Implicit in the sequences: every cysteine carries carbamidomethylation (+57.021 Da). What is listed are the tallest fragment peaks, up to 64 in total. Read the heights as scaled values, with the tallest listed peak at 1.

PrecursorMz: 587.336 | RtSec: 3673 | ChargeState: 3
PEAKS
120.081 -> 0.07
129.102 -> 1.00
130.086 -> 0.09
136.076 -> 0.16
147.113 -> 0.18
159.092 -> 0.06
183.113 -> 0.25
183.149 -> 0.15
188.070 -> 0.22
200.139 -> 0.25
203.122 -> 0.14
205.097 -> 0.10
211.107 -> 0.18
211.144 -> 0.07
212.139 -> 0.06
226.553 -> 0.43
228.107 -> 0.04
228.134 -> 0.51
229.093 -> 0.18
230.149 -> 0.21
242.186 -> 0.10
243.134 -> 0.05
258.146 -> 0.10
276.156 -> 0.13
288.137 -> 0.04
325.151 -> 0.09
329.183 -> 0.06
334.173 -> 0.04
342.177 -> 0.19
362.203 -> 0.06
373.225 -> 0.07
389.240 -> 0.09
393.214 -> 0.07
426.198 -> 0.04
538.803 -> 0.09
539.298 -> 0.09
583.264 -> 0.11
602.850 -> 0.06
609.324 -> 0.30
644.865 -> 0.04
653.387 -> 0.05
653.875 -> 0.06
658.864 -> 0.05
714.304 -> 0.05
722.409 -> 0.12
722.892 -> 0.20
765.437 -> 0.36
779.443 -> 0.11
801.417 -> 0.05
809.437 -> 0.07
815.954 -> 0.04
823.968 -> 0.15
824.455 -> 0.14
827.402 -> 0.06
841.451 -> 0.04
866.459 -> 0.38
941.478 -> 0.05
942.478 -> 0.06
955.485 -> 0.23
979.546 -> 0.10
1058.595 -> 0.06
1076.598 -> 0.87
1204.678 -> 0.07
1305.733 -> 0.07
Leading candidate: LNNLTKPIGSLGYLEK
Confidence: 99%
PTMs: none
Intensity explained: 61%
Bond coverage: 13 of 15
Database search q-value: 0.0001
From protein: Nicotinate-nucleotide--dimethylbenzimidazole phosphoribosyltransferase (cobT, H9UE14)
Location: 18-33
Taxon: Fervidobacterium pennivorans
Precursor neutral mass: 1758.986 Da
Residues the ladder does not order: L1-N2, G12-Y13
Fragment ions: 129.102: y1-H2O, 130.086: y1-NH3, 136.076: immonium Y, 147.113: y1, 183.149: internal-PI-CO, 200.139: a2, 211.107: b2-NH3, 211.144: internal-PI, 212.139: internal-TK-H2O, 228.134: b2, 229.093: internal-NN, 230.149: internal-TK, 243.134: internal-LE, 258.146: y2-H2O, 276.156: y2, 325.151: b3-NH3, 329.183: internal-NLT, 342.177: b3, 389.240: y3, 538.803: y10^2, 602.850: y11^2, 609.324: y5, 644.865: y12-NH3^2, 722.409: y6, 809.437: y7, 866.459: y8, 979.546: y9, 1058.595: y10-H2O, 1076.598: y10, 1305.733: y12

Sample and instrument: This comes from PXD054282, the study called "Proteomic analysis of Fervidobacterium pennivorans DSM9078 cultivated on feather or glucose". The sample originates from Fervidobacterium pennivorans DSM 9078. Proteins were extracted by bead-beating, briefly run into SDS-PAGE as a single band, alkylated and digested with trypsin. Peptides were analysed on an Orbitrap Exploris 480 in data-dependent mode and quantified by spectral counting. The sample: strain: DSM 9078; genome: CP003260. Peptides were produced with trypsin as the protease. Instrument used: Orbitrap Exploris 480.